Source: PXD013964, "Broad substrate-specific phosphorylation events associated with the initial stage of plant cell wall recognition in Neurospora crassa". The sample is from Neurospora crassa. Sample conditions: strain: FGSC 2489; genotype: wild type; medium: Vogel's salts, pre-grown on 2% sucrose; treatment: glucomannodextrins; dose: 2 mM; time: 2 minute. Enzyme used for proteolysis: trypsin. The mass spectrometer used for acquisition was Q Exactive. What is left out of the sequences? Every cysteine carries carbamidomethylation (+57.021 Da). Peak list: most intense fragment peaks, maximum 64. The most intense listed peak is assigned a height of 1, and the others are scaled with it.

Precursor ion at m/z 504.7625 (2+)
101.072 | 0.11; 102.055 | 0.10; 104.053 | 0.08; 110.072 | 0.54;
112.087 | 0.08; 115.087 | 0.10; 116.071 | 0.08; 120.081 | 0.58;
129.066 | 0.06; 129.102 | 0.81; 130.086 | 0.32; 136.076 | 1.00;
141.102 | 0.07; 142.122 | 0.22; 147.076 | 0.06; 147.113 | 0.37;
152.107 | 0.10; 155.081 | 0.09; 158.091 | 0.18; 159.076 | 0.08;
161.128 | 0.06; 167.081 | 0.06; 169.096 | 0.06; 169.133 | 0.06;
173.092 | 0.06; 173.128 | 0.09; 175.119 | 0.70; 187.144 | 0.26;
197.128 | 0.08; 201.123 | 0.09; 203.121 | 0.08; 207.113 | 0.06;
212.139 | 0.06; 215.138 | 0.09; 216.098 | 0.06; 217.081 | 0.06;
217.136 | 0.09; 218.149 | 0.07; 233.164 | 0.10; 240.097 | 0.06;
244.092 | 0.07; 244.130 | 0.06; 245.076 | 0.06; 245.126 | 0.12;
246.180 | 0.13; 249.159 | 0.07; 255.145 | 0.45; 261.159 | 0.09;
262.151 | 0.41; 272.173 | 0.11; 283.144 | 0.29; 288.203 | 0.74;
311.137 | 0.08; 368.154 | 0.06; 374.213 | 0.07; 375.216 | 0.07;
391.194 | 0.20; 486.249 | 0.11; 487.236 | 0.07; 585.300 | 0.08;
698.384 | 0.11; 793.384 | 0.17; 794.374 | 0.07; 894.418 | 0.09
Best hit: YFLTHEAK (confident, 98%)
Modifications: none
Monoisotopic mass: 1007.5076 Da
Mass error: +2.8 ppm
Explained intensity: 41%
Backbone bonds with an ion: 4 of 7
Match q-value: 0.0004
Neutral mass: 1007.510 Da
Residues the ladder does not order: Y1-F2, T4-E6
What each peak is:
- 136.076: imm Y
- 129.102: y1-H2O
- 120.081: imm F
- 110.072: imm H
- 147.113: y1
- 130.086: y1-NH3
- 283.144: a2
- 698.384: y6
- 102.055: imm E
- 201.123: y2-NH3
- 585.300: y5
- 311.137: b2
- 218.149: y2
- 368.154: internal THE